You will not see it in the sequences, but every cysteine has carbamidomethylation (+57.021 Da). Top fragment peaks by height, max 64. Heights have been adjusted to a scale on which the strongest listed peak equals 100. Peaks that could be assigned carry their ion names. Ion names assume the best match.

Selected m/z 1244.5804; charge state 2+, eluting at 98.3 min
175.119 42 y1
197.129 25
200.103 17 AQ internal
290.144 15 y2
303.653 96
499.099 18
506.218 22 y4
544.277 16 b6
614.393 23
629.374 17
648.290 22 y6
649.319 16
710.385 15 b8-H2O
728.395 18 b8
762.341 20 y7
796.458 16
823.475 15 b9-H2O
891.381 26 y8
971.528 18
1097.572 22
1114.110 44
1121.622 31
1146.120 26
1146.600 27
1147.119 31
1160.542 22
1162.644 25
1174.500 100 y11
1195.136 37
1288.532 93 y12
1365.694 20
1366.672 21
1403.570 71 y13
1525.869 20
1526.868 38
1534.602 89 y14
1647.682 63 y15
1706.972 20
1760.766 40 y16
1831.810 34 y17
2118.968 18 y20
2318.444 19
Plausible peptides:
1. GLAQSSLALLMDNPGEENAASEDR (prob. 0.99)
Elemental formula: C101H166N30O41S
Precursor error: -3.4 ppm
Intensity explained: 54%
Bond coverage: 15 of 23
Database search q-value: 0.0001
Protein match: Protein angel homolog 1 (ANGEL1, Q9UNK9)
Residues: 85-108
Organism: Homo sapiens
Precursor neutral mass: 2487.146 Da
Residues whose order the peaks leave open: G1-Q4, P14-E16, S21-E22

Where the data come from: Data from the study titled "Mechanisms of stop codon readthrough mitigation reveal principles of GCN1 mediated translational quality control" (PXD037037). Species listed for the study: Caenorhabditis elegans and Homo sapiens. The protease used was trypsin. Instrument: Q Exactive HF; fragmentation: HCD.